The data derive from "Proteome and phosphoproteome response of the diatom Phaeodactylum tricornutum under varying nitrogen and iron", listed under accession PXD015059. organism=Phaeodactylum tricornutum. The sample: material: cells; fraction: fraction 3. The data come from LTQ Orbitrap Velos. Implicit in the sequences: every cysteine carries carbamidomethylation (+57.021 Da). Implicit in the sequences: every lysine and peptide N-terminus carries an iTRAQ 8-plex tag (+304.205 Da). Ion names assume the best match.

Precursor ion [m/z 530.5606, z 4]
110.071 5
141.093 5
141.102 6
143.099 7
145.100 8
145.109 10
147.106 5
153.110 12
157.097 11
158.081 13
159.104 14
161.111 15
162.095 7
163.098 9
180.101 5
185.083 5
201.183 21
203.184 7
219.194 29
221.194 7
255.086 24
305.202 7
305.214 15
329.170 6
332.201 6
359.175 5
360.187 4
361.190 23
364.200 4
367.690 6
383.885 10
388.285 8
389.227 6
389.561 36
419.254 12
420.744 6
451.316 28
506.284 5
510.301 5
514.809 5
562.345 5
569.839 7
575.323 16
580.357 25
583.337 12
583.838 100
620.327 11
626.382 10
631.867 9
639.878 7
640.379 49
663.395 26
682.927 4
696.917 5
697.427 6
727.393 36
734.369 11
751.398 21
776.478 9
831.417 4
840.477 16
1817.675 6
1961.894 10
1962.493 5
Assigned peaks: y1 451.316; y2 580.357; y3 727.393; y3(2+) 364.200; y4 840.477; y4(2+) 420.744; b1 419.254; b2 506.284; b3 620.327; b4 734.369; b5(2+) 583.838; b6(2+) 640.379; b7(2+) 696.917; y2-H2O 562.345; y3-CH4SO 663.395; y3-CH4SO(2+) 332.201; y4-CH4SO 776.478; b5-NH3(2+) 575.323; b6-NH3(2+) 631.867; whole tag 305.214; b7(2+) 13C 697.427
Proposed sequence: NSNNKLIM(ox)EK
Assignment confidence: confident
Molecular formula: C70[13C]21H159N24[15N]3O27S
Precursor mass error: -4.8 ppm
Intensity explained: 48%
Residues the ladder does not order: none